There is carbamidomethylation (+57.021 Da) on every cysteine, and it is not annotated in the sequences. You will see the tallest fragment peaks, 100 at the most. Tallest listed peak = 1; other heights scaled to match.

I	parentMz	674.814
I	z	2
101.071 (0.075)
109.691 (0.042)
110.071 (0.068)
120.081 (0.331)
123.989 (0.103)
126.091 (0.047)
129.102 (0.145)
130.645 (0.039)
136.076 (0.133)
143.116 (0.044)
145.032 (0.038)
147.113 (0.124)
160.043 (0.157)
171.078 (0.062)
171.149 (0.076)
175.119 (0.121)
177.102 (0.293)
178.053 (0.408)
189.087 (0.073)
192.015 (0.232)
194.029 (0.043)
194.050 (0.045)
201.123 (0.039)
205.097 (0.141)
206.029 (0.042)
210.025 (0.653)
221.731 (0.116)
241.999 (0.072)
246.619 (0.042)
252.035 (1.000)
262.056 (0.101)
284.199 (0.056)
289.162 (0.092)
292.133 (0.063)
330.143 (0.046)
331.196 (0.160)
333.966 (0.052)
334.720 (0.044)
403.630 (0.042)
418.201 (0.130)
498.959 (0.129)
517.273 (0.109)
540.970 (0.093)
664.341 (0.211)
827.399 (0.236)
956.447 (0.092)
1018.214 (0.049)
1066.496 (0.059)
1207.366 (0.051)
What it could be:
#1 GFSTEYFVEGGR (high)
Modifications: none | Chemical formula: C61H85N15O20 | Cleavages seen: 9 of 11 | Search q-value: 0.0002 | Observed mass: 1347.613 Da
Fragment assignments: {"120.08": "Imm-F", "136.08": "Imm-Y", "175.12": "y1+", "177.10": "a2+", "205.10": "b2+", "289.16": "y3+", "292.13": "b3+", "418.20": "y4+", "517.27": "y5+", "664.34": "y6+", "827.40": "y7+", "956.45": "y8+"}

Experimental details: Protein digestion was performed with trypsin. Recorded on Orbitrap Fusion. The peak lists were processed by MaxQuant, which moves fragments of known charge to their 1+ m/z.